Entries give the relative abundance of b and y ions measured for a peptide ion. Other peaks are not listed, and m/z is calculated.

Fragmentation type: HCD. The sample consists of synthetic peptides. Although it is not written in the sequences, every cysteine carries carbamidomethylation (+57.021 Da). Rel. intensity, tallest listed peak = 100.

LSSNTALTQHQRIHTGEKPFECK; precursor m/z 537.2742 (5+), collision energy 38
147.113	56	y1
201.123	46	b2
270.139	13	y6+++
307.143	100	y2
340.657	26	y5++
436.186	13	y3
548.261	15	y9++
574.283	10	b6
583.254	17	y4
589.630	22	y14+++
616.790	46	y10++
632.316	14	y15+++
665.999	40	y16+++
680.307	92	y5
703.693	38	y17+++
727.372	30	y18+++
761.055	17	y19+++
808.402	16	y6
815.412	21	y13++
883.941	45	y14++
998.495	15	y16++
1095.514	17	y9

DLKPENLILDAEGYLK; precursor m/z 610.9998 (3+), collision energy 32
147.113	6	y1
229.118	10	b2
260.197	10	y2
349.179	6	b6++
357.213	3	b3
405.721	6	b7++
423.260	6	y3
454.740	3	y8++
462.263	1	b8++
480.282	20	y4
583.309	6	b5
609.324	13	y5
680.361	39	y6
689.367	1	y12++
697.352	58	b6
795.388	66	y7
801.940	2	y14++
810.436	83	b7
908.472	100	y8
923.520	17	b8
1021.556	11	y9
1036.604	1	b9
1134.641	1	y10
1151.631	1	b10
1408.732	1	b13

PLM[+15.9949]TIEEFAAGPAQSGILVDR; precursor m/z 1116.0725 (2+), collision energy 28
175.119	17	y1
211.144	9	b2
290.146	19	y2
358.180	45	b3
389.214	13	y3
459.227	28	b4
502.298	20	y4
528.296	8	y10++
572.311	23	b5
615.382	3	y5
672.404	9	y6
701.354	20	b6
759.436	18	y7
830.396	23	b7
887.495	9	y8
958.532	2	y9
977.465	20	b8
1048.502	19	b9
1055.584	48	y10
1112.606	100	y11
1119.539	24	b10
1176.561	10	b11
1183.643	64	y12
1254.680	44	y13
1401.749	31	y14
1530.791	17	y15
1659.834	31	y16
1772.918	5	y17
1873.965	6	y18

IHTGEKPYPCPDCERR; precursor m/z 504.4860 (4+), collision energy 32
166.114	6	y2++
175.119	9	y1
251.150	37	b2
310.650	22	y4++
331.220	5	y2
352.198	5	b3
363.824	7	y8+++
416.690	11	y6++
450.529	9	y10+++
493.227	6	y11+++
496.705	9	y7++
536.242	5	y12+++
538.262	5	b5
545.232	100	y8++
588.931	52	y14+++
620.293	6	y4
626.763	17	y9++
634.618	8	y15+++
675.290	78	y10++
739.337	8	y11++

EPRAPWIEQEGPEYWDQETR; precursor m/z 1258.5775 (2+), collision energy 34
175.119	5	y1
227.103	1	b2
276.167	11	y2
383.204	3	b3
405.209	1	y3
454.241	3	b4
533.268	29	y4
648.295	2	y5
737.373	1	b6
834.374	1	y6
850.457	3	b7
979.500	3	b8
997.437	5	y7
1031.961	1	y16++
1067.479	1	y17++
1107.558	4	b9
1145.530	5	y18++
1194.056	100	y19++
1223.533	3	y9
1236.601	5	b10
1280.554	9	y10
1293.622	1	b11
1390.675	1	b12
1409.597	1	y11
1519.718	2	b13
1537.655	3	y12
1666.698	2	y13
1682.781	1	b14
1779.782	1	y14
1965.861	1	y15
1983.887	3	b16

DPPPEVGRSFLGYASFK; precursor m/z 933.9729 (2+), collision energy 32
147.113	4	y1
213.087	4	b2
294.181	5	y2
310.140	2	b3
381.213	6	y3
452.250	4	y4
615.314	1	y5
666.359	1	y12++
672.335	5	y6
730.880	1	y13++
779.407	11	y14++
785.419	1	y7
827.933	33	y15++
876.459	100	y16++
1019.520	2	y9
1232.642	2	y11
1331.711	1	y12
1557.806	5	y14
1654.859	1	y15

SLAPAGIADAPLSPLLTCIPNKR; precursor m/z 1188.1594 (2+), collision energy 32
175.119	7	y1
201.123	10	b2
272.160	7	b3
369.213	4	b4
497.272	13	b6
514.310	36	y4
610.356	12	b7
627.394	4	y5
649.866	3	y11++
681.393	4	b8
754.935	11	y13++
787.424	7	y6
790.453	7	y14++
796.420	4	b9
847.967	2	y15++
867.457	11	b10
883.485	4	y16++
888.472	18	y7
964.510	2	b11
968.538	4	y18++
1001.556	6	y8
1004.056	3	y19++
1052.583	49	y20++
1088.101	11	y21++
1114.640	3	y9
1211.693	45	y10
1298.725	23	y11
1411.809	6	y12
1508.862	100	y13
1579.899	34	y14
1694.926	21	y15
1765.963	28	y16
1879.047	4	y17
1936.068	3	y18

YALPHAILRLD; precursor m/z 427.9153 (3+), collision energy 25
134.045	5	y1
235.108	13	b2
291.655	6	b5++
327.174	4	b6++
348.192	3	b3
419.251	50	y7++
467.777	100	y8++
516.314	9	y4
524.319	40	y9++
559.838	62	y10++
629.398	12	y5
700.435	28	y6
837.494	8	y7
934.547	9	y8